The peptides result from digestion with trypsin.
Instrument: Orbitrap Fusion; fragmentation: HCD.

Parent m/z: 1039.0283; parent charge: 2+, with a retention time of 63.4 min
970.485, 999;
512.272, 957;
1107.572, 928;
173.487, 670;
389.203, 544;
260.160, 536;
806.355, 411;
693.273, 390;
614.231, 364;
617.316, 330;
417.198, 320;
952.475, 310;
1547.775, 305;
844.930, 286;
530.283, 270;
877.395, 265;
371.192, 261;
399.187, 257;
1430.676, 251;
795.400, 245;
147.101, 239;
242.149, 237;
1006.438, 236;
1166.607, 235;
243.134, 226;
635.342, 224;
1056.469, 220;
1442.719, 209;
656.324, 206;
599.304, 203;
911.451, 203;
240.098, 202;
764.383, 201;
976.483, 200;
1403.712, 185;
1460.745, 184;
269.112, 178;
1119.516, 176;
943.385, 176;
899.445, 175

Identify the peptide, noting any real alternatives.
#1 DTVTISGPQAPVFEFVEQL (near certain, 99%)

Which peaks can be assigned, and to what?
242.149 y(2)-H2O+
243.134 y(2)-NH3+
260.160 y(2)+
371.192 y(3)-H2O+
389.203 y(3)+
399.187 b(4)-H2O+
417.198 b(4)+
512.272 b(5)-H2O+
530.283 b(5)+
599.304 b(6)-H2O+
617.316 b(6)+
635.342 y(5)+
656.324 b(7)-H2O+
764.383 y(6)+
899.445 b(9)+
911.451 y(7)+
952.475 b(10)-H2O+
970.485 b(10)+
1107.572 y(9)+
1166.607 b(12)+
1403.712 y(12)+
1442.719 b(14)+
1460.745 y(13)+
1547.775 y(14)+

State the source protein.
Fatty acid synthase (FASN, P49327), residues 647 to 665.

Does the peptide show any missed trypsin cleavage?
Zero missed sites.